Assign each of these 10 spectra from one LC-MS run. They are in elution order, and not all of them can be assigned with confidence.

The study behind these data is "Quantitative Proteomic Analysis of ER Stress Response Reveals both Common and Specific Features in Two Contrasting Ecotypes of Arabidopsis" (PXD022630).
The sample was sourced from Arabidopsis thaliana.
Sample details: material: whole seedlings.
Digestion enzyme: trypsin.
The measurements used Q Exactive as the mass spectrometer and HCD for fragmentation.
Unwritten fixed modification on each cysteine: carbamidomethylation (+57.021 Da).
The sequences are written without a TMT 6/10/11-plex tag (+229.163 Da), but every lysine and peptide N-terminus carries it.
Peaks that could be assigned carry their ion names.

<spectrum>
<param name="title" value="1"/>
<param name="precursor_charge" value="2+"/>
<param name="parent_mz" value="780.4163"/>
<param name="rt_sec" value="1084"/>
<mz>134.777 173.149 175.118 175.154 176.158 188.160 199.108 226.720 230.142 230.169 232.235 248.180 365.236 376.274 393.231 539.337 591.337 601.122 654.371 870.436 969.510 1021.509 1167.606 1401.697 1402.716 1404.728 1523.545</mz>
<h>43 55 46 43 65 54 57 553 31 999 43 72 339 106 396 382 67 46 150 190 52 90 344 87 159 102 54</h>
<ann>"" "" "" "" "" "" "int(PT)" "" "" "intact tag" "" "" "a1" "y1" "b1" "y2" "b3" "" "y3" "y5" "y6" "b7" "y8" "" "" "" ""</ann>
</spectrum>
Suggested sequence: YPTVSEDYK - 99%
Chemical formula: C66[13C]8H112N12[15N]2O22
Share of listed intensity explained: 69%
Bond coverage: 6 of 8
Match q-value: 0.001
Specificity: one end was not made by the enzyme
Stretches of unproven order: P2-T3, S5-E6

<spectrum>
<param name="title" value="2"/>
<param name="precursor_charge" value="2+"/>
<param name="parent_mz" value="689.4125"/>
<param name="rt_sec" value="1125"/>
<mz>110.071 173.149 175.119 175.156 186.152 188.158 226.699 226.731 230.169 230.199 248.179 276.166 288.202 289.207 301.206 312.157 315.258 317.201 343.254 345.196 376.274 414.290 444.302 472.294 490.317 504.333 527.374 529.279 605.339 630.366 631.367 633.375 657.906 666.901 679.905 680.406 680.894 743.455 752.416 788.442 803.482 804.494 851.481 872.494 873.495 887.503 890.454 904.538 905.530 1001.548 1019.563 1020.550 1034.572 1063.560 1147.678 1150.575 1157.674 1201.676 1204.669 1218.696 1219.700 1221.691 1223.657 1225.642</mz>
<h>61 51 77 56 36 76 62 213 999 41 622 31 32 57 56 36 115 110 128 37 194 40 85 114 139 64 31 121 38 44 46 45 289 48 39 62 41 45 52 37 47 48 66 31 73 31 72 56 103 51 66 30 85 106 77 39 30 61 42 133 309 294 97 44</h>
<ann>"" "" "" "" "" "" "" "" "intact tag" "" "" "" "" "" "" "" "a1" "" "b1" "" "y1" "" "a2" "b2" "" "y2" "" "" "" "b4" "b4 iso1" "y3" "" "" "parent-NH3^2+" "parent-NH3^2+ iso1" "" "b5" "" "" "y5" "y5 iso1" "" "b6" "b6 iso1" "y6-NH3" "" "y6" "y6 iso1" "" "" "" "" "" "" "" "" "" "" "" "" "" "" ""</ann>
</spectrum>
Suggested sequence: LETGLEQK selected as M+2 - 99%
Chemical formula: C55[13C]8H108N12[15N]2O19
Share of listed intensity explained: 37%
Bond coverage: 7 of 7
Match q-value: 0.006
Stretches of unproven order: none

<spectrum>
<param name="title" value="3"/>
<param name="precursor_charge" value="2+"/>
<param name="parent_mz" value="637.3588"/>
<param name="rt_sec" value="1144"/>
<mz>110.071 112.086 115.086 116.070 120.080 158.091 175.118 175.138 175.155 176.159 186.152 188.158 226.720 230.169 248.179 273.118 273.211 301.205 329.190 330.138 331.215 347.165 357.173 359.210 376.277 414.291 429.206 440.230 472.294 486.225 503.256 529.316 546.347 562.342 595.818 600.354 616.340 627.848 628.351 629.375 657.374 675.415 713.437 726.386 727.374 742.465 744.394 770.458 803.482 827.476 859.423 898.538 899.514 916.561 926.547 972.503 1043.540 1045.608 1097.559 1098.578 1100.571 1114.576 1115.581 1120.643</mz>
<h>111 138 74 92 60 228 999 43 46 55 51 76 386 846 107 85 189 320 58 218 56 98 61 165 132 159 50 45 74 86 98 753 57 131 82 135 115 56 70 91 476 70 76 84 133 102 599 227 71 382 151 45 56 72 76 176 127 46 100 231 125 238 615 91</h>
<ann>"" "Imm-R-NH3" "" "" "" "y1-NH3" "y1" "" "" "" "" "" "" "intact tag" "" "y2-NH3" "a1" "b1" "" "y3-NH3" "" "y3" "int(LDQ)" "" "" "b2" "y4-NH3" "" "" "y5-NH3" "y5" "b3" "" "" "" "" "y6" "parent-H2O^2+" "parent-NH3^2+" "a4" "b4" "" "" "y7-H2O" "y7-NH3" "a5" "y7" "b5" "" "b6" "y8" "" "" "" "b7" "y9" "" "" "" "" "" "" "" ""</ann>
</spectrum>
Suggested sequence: ALDQLGVGDR selected as M+1 - 99%
Chemical formula: C51[13C]4H94N15[15N]O18
Share of listed intensity explained: 64%
Bond coverage: 8 of 9
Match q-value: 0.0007
Stretches of unproven order: G8-D9

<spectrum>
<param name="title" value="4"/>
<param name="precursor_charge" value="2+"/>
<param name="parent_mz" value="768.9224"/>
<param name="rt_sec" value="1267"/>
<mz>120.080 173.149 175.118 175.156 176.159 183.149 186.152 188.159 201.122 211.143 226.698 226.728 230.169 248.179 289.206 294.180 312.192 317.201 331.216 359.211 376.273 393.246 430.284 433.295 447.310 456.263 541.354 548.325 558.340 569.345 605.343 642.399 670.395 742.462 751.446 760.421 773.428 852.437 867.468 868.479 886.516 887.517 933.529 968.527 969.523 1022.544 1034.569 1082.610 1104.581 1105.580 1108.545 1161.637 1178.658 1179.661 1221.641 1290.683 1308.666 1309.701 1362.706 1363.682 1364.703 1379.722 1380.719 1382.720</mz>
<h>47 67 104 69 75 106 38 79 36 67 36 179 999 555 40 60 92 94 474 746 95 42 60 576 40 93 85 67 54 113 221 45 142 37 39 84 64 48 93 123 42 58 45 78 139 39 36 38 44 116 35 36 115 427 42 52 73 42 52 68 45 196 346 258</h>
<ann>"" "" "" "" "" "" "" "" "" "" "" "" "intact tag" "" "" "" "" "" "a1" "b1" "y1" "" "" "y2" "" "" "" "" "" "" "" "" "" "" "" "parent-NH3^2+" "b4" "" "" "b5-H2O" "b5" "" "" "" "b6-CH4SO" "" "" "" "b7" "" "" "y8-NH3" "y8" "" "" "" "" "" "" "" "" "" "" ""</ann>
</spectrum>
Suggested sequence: EEERIM[+15.9949]AGK - 75%

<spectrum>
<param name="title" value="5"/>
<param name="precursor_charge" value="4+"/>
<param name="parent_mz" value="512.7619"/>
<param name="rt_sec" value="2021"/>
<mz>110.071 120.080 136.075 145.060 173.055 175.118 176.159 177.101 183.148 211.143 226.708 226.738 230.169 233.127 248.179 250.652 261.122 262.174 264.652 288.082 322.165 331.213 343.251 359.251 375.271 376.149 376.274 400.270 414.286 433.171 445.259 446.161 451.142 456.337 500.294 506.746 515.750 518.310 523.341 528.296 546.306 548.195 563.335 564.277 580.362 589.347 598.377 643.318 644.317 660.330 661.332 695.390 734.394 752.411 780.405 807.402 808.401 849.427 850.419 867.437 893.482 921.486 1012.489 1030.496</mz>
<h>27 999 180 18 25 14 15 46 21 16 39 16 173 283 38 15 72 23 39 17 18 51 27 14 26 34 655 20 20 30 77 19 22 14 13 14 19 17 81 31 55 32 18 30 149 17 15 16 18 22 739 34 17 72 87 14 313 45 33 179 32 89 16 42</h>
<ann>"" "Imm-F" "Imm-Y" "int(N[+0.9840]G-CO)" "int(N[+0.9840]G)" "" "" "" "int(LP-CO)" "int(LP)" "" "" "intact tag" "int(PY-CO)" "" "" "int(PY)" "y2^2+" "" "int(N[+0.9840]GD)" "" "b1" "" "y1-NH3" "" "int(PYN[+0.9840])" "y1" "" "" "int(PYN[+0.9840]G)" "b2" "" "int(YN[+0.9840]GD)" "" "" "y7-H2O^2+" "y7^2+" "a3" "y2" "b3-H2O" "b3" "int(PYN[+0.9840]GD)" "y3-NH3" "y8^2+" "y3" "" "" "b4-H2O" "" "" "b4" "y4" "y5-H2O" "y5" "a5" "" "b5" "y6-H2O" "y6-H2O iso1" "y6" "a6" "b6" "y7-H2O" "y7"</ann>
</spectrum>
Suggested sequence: TNTDFLPYN[+0.9840]GDGFK - 99%
Chemical formula: C88[13C]8H140N18[15N]2O29
Share of listed intensity explained: 91%
Bond coverage: 13 of 13
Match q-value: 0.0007
Stretches of unproven order: none

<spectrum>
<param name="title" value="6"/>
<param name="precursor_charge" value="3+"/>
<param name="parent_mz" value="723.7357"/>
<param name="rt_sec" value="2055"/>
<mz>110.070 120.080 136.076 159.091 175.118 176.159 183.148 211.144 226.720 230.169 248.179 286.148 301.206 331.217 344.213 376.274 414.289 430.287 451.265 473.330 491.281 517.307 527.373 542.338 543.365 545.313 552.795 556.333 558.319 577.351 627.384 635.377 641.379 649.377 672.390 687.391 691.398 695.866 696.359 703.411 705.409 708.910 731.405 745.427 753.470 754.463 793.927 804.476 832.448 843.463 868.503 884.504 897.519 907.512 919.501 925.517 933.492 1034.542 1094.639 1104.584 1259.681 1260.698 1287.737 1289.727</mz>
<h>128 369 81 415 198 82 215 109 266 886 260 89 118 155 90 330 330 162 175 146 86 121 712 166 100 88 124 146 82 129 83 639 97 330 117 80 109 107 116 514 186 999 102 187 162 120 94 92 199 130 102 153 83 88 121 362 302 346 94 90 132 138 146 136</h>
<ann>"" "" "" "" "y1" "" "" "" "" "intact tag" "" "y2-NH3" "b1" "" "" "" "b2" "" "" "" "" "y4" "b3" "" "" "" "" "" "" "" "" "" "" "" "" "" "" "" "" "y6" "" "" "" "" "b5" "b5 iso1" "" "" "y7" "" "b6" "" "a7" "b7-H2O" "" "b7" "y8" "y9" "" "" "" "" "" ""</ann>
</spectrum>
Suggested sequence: AILPEN[+0.9840]GPLTTESVTIQR - 90%
Chemical formula: C92[13C]4H162N23[15N]O32
Share of listed intensity explained: 36%
Bond coverage: 12 of 17
Stretches of unproven order: P4-E5, P8-L9, S13-V14, T15-Q17

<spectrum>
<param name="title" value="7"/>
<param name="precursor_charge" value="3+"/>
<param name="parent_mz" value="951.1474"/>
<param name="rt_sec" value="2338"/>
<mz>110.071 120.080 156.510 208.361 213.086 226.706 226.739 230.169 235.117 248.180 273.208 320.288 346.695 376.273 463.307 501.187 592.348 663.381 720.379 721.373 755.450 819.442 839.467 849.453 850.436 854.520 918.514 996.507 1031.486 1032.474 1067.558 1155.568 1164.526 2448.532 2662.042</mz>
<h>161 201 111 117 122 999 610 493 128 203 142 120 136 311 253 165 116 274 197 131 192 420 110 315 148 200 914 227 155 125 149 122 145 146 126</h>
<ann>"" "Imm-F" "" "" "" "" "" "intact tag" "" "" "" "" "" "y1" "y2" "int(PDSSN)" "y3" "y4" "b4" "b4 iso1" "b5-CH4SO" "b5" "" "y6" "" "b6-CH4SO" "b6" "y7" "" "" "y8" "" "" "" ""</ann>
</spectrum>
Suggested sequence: EM[+15.9949]TIVVPDSSNIYSAFGEAESK selected as M+3 - 85%
Chemical formula: C119[13C]8H200N26[15N]2O43S
Share of listed intensity explained: 54%
Bond coverage: 10 of 21
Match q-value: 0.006
Stretches of unproven order: E1-I4, P7-S14, G17-E18

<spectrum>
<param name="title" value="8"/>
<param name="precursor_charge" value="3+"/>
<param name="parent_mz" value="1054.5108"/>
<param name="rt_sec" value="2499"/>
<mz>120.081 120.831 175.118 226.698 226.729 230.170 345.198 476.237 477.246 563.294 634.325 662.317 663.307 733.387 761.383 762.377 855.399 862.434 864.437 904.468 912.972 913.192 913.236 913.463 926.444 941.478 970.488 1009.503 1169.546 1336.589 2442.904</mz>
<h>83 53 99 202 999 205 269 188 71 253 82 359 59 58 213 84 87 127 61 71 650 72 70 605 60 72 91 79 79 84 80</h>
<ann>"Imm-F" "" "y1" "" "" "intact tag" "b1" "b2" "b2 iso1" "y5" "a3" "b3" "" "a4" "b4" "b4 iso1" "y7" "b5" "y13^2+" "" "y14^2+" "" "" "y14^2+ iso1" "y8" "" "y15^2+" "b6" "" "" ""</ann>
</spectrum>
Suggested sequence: DMWVTFPDDPSKDELAYEGPSFR selected as M+1 - 99%
Chemical formula: C138[13C]8H212N30[15N]2O44S
Share of listed intensity explained: 67%
Bond coverage: 13 of 22
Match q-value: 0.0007
Stretches of unproven order: P7-D8, S11-L15, Y17-E18, G19-F22

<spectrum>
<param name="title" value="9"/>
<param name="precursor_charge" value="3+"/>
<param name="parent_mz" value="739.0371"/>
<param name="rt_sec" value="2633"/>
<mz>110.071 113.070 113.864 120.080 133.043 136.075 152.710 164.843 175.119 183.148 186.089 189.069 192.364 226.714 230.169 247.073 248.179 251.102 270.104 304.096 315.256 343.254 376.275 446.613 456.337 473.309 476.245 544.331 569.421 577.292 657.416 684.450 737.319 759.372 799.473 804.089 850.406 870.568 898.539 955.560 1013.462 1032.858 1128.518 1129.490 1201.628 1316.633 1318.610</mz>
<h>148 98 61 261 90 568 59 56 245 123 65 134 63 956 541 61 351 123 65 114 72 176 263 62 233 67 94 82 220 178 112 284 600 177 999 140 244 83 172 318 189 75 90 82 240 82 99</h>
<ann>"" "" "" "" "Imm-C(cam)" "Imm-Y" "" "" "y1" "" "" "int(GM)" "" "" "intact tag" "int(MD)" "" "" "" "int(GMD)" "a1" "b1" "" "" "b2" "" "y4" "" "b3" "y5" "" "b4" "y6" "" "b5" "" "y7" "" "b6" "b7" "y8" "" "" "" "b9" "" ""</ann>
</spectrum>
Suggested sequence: ILLDDVGMDYICTTAER selected as M+1 - 99%
Chemical formula: C92[13C]4H157N22[15N]O32S2
Share of listed intensity explained: 60%
Bond coverage: 13 of 16
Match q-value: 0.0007
Stretches of unproven order: M8-D9, T14-E16

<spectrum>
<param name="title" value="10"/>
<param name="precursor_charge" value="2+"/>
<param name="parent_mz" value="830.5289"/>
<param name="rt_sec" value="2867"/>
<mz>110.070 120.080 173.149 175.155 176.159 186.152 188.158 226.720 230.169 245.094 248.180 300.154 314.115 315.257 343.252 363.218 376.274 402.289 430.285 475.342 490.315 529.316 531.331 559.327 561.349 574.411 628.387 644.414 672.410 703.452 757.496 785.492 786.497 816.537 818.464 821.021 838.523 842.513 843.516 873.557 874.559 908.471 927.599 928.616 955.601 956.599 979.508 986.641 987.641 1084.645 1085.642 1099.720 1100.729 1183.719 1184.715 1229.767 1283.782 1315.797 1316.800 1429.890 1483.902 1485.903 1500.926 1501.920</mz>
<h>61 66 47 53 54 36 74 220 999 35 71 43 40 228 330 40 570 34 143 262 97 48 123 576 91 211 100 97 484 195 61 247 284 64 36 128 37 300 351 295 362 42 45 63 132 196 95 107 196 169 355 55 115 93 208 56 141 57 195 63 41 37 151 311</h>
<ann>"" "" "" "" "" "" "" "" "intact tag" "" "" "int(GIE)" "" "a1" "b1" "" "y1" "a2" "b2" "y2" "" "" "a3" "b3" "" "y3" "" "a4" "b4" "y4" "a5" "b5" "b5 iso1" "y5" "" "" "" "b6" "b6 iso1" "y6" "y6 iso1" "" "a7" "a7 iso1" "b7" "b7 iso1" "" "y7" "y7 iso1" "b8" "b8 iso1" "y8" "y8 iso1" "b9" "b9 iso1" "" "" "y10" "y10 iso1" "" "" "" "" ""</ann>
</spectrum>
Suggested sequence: LSELLGIEVVK selected as M+2 - 99%
Chemical formula: C71[13C]8H138N14[15N]2O21
Share of listed intensity explained: 78%
Bond coverage: 10 of 10
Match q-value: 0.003
Stretches of unproven order: none